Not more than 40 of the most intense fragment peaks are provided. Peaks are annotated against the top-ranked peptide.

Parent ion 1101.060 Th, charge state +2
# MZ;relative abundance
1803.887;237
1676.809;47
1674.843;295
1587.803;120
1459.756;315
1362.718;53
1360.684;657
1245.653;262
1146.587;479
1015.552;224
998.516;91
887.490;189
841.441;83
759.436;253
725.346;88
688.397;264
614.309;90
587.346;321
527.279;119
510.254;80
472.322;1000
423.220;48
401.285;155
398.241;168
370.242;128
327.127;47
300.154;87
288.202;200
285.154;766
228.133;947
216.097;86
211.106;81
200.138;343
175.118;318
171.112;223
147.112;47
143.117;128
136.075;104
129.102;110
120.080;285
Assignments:
472.32 y4
228.13 b2
285.15 b3
1360.68 y12
1146.59 y10
200.14 a2
587.35 y5
175.12 y1
1459.76 y13
1674.84 y15
688.40 y6
1245.65 y11
759.44 y7
1803.89 y16
1015.55 y9
171.11 internal-LG
288.20 y2
887.49 y8
398.24 b4
401.29 y3
143.12 internal-LG-CO
370.24 a4
1587.80 y14
527.28 b5
998.52 y9-NH3
614.31 b6
725.35 b7-NH3
300.15 internal-GIE
216.10 internal-SQ
841.44 b8
211.11 b2-NH3
510.25 b5-NH3
Call: NLGIESQVDVMQQATN[Deamidated]AILR (high)
Modified residues: deamidation on N16
Formula: C92H157N27O33S
Matched intensity: 92%
Bonds covered: 18 of 19
Organism: Mus musculus

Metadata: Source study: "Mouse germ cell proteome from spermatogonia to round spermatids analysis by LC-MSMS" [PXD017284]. This sample is of Mus musculus origin. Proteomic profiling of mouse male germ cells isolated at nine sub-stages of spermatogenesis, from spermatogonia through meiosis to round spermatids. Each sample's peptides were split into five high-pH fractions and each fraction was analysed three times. Sample conditions: material: male germ cells; fraction: fraction 2. Cleavage enzyme: trypsin. Spectra were recorded on Q Exactive HF using HCD fragmentation.